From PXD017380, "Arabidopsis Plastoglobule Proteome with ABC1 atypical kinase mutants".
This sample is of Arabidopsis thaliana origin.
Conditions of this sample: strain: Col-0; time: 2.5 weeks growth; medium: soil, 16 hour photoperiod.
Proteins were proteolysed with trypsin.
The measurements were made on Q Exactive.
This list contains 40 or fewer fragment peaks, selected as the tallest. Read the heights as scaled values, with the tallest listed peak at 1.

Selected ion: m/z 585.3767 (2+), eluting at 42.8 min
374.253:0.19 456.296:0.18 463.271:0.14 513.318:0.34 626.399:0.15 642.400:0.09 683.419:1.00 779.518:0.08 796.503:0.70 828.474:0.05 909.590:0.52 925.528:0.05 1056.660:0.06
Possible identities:
  LFLLGIGPALR [99%]
Modified residues: none
Elemental formula: C57H96N14O12
Calculated monoisotopic mass: 1168.7332 Da
Bonds covered: 7 of 10
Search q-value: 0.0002
Precursor neutral mass: 1168.739 Da
Residues whose order the peaks leave open: P8-R11
Fragment assignments:
ion	m/z
y4	456.296
y5	513.318
y6	626.399
y7	683.419
y8	796.503
y9	909.590
y10	1056.660